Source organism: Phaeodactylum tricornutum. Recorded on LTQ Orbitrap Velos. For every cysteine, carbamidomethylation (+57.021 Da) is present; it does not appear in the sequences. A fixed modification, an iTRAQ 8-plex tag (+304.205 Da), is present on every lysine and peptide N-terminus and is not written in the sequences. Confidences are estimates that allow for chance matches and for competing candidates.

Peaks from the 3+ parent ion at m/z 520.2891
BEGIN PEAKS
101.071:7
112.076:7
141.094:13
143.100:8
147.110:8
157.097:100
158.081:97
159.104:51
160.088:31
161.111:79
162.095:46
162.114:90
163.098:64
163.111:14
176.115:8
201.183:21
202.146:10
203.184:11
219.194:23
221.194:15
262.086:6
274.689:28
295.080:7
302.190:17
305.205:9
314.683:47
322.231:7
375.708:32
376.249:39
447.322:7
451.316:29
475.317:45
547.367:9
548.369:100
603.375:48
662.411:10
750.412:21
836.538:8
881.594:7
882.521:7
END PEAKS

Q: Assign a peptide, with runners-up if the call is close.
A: {"AVQM[+15.9949]M[+15.9949]NPK": "confident"}

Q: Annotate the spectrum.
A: 451.316 y1 | 548.369 y2 | 274.689 y2++ | 662.411 y3 | 376.249 b1 | 475.317 b2 | 603.375 b3 | 750.412 b4 | 447.322 a2 | 101.071 immonium Q

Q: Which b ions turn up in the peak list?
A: b1, b2, b3 and b4.

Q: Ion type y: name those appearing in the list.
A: y1, y2 and y3.

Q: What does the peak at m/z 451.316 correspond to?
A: m/z: 451.316 | Ion: y1 | Description: the last residue (K), charge 1+

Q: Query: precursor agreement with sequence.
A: Calculated m/z: 520.2896; error: -0.9 ppm.